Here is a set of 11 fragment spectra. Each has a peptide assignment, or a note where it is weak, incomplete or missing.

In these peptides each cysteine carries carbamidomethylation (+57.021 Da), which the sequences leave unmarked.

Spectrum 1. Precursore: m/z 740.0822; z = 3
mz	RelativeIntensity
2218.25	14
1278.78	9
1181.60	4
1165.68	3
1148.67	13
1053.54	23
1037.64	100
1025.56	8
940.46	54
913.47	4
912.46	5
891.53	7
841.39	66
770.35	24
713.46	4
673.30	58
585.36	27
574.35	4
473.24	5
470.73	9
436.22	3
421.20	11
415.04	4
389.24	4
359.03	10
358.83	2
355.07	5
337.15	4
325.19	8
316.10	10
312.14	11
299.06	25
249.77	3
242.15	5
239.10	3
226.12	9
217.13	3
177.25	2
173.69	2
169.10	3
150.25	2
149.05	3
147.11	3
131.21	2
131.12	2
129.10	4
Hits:
1. M(+15.99)APFLD(-18.01)PAVIQPQVKPVLEK, probability 85%
Calculated monoisotopic mass: 2217.2231 Da | Share of listed intensity explained: 76%
What each peak is: 147.11 is y1; 389.24 is y3; 585.36 is y5; 713.46 is y6; 1037.64 is y9; 1278.78 is y11; 673.30 is b6; 770.35 is b7; 841.39 is b8; 940.46 is b9; 1053.54 is b10; 1181.60 is b11; 129.10 is y1-18; 1148.67 is y10-17; 574.35 is y10-18^2; 912.46 is a9; 2218.25 is precursor; 169.10 is int AP; 226.12 is int QP; 242.15 is int IQ; 325.19 is int PQV

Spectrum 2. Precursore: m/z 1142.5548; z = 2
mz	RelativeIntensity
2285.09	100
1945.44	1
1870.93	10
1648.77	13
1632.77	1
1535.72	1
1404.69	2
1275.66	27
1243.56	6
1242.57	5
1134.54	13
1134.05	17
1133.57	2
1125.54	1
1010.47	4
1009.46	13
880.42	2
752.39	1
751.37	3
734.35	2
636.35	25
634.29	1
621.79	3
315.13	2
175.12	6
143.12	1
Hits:
1. AVNEALNSLLIDEEDYQGLR plus a sodium ion in place of a proton (+21.982 Da), site not determined, probability 40%
What each peak is: 175.12 is y1; 636.35 is y5; 751.37 is y6; 880.42 is y7; 1009.46 is y8; 1870.93 is y16; 1275.66 is b12; 1404.69 is b13; 1648.77 is b15; 734.35 is y6-17; 143.12 is a2; 1133.57 is precursor-18^2; 1134.05 is precursor-17^2; 315.13 is int NEA

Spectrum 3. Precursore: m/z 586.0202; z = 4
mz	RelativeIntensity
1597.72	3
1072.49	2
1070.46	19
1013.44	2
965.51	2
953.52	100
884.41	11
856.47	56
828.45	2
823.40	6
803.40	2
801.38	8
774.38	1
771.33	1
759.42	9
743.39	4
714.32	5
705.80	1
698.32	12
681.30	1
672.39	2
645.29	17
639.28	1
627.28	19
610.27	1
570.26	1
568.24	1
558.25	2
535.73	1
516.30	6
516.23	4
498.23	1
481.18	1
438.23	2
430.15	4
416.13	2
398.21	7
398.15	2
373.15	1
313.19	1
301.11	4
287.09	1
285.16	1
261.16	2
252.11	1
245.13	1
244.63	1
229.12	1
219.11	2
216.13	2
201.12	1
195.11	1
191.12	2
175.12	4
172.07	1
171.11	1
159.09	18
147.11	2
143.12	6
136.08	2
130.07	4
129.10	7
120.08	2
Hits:
1. SKN(+0.98)GGAEVGLGNWGEWAGGDHNK, probability 90%
Calculated monoisotopic mass: 2340.0519 Da | Share of listed intensity explained: 38% | Protein: Glucosidase 2 subunit beta (LOC113496754, A0A7E5VUD8)
What each peak is: 147.11 is y1; 261.16 is y2; 398.21 is y3; 570.26 is y5; 627.28 is y6; 698.32 is y7; 884.41 is y8; 1013.44 is y9; 1070.46 is y10; 535.73 is y10^2; 714.32 is y13^2; 1597.72 is y15; 216.13 is b2; 645.29 is b7; 801.38 is b9; 129.10 is y1-18; 610.27 is y6-17; 681.30 is y7-17; 705.80 is y13-17^2; 498.23 is b6-18; 285.16 is int LGN; 301.11 is int N(+0.98)GGA; 373.15 is int WGE; 159.09 is W immonium

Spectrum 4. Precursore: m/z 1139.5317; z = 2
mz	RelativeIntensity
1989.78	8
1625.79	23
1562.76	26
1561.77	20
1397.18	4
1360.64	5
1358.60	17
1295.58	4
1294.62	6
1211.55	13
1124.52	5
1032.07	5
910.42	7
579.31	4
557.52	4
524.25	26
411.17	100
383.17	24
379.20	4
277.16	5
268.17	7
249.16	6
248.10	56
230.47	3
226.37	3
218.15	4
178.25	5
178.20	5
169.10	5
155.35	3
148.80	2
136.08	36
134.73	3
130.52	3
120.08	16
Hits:
1. (+43.01)-GFYIEPAVFSDVTDDM(+15.99)TIAK, probability 90%
Calculated monoisotopic mass: 2277.0511 Da | Share of listed intensity explained: 81% | Protein: Retinal dehydrogenase 1-like (LOC113500921, A0A7E5WB64)
What each peak is: 218.15 is y2; 910.42 is y8; 1124.52 is y10; 1211.55 is y11; 1358.60 is y12; 1625.79 is y15; 248.10 is b2; 411.17 is b3; 524.25 is b4; 1294.62 is y12-64; 1561.77 is y15-64; 383.17 is a3; 169.10 is int PA; 249.16 is int YI-28; 268.17 is int PAV; 277.16 is int YI; 120.08 is F immonium; 136.08 is Y immonium

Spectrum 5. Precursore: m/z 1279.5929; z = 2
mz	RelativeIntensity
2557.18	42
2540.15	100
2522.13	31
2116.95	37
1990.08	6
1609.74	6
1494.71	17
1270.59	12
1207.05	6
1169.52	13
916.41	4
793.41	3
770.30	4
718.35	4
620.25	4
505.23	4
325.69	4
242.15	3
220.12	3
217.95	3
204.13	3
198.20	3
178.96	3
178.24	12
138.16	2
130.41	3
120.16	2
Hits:
1. QLAEPSHWDSLNSPLIQDEGDGK and a sodium ion in place of a proton (+21.982 Da), position not fixed by the fragments, probability 40%
What each peak is: 204.13 is y2; 505.23 is y5; 770.30 is y7; 1494.71 is y14; 1609.74 is y15; 2116.95 is y19; 242.15 is b2; 1207.05 is y22-17^2; 1169.52 is b21-17^2; 1270.59 is precursor-18^2

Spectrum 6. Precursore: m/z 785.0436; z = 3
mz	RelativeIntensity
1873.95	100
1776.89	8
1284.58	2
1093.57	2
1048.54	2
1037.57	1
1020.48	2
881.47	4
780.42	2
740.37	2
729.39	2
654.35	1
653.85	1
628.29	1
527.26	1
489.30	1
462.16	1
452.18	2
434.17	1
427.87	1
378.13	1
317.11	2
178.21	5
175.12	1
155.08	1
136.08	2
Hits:
1. GSDGYPGLQGDRGPP(+15.99)GPPGLTGER, probability 35%
What each peak is: 175.12 is y1; 729.39 is y7; 1093.57 is y11; 653.85 is y13^2; 1776.89 is y18; 1873.95 is y19; 317.11 is b4; 462.16 is b5-18; 155.08 is int PG; 136.08 is Y immonium

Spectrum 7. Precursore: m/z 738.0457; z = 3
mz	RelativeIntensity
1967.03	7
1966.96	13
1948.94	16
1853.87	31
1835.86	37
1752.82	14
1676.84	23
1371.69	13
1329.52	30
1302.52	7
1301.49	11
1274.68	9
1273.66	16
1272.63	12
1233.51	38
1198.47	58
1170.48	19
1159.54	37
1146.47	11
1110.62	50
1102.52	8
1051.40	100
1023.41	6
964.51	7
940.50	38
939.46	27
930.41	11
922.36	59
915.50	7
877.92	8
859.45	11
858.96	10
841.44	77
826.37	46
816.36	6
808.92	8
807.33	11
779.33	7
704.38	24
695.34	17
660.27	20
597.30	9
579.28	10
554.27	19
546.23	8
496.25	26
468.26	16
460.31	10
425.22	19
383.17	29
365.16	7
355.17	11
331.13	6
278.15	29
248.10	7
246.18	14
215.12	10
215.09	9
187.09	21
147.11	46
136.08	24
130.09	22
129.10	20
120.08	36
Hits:
1. TGSHITGGDLYGLVHEN(+0.98)TLVK, probability 98%
Calculated monoisotopic mass: 2211.1172 Da | Share of listed intensity explained: 52% | Protein: H(+)-transporting two-sector ATPase (LOC113496116, A0A7E5VRS4)
What each peak is: 147.11 is y1; 246.18 is y2; 460.31 is y4; 704.38 is y6; 841.44 is y7; 940.50 is y8; 1110.62 is y10; 915.50 is y17^2; 1967.03 is y18; 383.17 is b4; 496.25 is b5; 597.30 is b6; 826.37 is b9; 939.46 is b10; 1102.52 is b11; 1159.54 is b12; 1272.63 is b13; 1371.69 is b14; 1752.82 is b17; 1853.87 is b18; 1966.96 is b19; 129.10 is y1-18; 130.09 is y1-17; 365.16 is b4-18; 579.28 is b6-18; 1835.86 is b18-18; 1948.94 is b19-18; 355.17 is a4; 468.26 is a5; 331.13 is int TGGD; 136.08 is Y immonium

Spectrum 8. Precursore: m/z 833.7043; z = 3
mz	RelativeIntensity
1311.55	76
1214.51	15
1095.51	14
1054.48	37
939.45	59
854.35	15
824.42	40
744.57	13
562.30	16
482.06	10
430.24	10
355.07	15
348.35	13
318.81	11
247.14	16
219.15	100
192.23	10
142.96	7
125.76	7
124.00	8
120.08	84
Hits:
1. FVDGLM(+15.99)IHSGDPCN(+0.98)DYVNTATR, probability 90%
Calculated monoisotopic mass: 2498.0842 Da | Share of listed intensity explained: 81%
What each peak is: 562.30 is y5; 824.42 is y7; 939.45 is y8; 1054.48 is y9; 1214.51 is y10; 1311.55 is y11; 854.35 is y15^2; 247.14 is b2; 430.24 is y4-18; 219.15 is a2; 120.08 is F immonium

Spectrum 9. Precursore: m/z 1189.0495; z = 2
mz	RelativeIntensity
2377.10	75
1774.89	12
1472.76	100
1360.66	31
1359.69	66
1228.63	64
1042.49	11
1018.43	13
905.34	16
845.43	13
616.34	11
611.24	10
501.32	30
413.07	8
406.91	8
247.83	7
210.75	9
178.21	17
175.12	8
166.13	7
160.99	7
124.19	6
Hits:
1. YMN(+0.98)GHSDVIMGGAVVNDDALAAR, probability 90%
Calculated monoisotopic mass: 2376.0838 Da | Share of listed intensity explained: 72% | Protein: cystathionine gamma-lyase (LOC113502164, A0A7E5WG34)
What each peak is: 175.12 is y1; 501.32 is y5; 616.34 is y6; 1228.63 is y13; 1359.69 is y14; 1472.76 is y15; 905.34 is b8; 1018.43 is b9; 2377.10 is precursor

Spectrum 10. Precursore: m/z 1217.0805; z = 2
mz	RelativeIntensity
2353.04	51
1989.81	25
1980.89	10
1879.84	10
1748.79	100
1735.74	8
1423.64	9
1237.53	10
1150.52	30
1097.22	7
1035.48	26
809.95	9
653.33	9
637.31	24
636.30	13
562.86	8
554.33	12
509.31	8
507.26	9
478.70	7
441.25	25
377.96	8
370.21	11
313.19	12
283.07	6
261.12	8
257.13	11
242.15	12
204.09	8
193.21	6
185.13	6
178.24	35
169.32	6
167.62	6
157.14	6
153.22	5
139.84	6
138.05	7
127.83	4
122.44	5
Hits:
1. ALGAQIMPDLWSN(+0.98)SNNNVMGTAK, probability 95%
Calculated monoisotopic mass: 2432.1464 Da | Share of listed intensity explained: 50% | Protein: Uncharacterized protein LOC113505954 (LOC113505954, A0A7E5WWU7)
What each peak is: 507.26 is y5; 1035.48 is y10; 1150.52 is y11; 1237.53 is y12; 1423.64 is y13; 1748.79 is y16; 1879.84 is y17; 185.13 is b2; 242.15 is b3; 313.19 is b4; 441.25 is b5; 554.33 is b6; 157.14 is a2; 257.13 is int GAQ; 370.21 is int LGAQ

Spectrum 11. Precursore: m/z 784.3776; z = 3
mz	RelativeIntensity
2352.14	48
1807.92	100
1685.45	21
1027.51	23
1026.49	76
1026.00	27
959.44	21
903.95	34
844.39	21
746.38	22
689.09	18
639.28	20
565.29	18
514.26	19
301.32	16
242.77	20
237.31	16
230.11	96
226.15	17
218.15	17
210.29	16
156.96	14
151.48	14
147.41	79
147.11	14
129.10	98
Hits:
1. N(+0.98)GKDEPARPSSPSPDHIEAFAK, probability 90%
Calculated monoisotopic mass: 2350.1190 Da | Share of listed intensity explained: 28% | Protein: Uncharacterized protein LOC113494674 (LOC113494674, A0A7E5VKN5)
What each peak is: 147.11 is y1; 218.15 is y2; 565.29 is y5; 1027.51 is y9; 514.26 is y9^2; 903.95 is y17^2; 1026.00 is y19^2; 129.10 is y1-18

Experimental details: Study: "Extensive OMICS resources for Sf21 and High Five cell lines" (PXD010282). The study's record names Spodoptera frugiperda and Trichoplusia ni. enzyme=trypsin. Where isotope peaks gave a fragment's charge, it was converted to its singly charged m/z.